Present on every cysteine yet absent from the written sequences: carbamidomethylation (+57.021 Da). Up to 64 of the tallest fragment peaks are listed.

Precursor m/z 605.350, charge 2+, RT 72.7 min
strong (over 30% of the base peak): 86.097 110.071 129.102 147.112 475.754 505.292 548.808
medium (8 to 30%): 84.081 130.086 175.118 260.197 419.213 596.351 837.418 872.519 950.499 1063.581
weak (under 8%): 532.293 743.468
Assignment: LSHEVRDILK
How sure: 99%
Alternatives: none
Monoisotopic mass: 1208.6877 Da
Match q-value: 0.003
Taxon: Pseudomonas putida
Fragment assignments:
  147.11 y1 +K
  260.20 y2 +L
  743.47 y6
  872.52 y7 +E
  505.29 y8^2+ +H
  548.81 y9^2+ +S
  837.42 b7
  419.21 b7^2+
  950.50 b8 +I
  475.75 b8^2+
  1063.58 b9 +L
  532.29 b9^2+
  129.10 y1-18
  130.09 y1-17
  596.35 parent-18^2+
  84.08 imm K-17
  86.10 imm L/I
  110.07 imm H

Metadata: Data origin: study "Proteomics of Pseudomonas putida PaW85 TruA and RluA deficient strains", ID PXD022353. Species of origin: Pseudomonas putida KT2440. Protein cleavage by trypsin. Acquired on LTQ Orbitrap XL.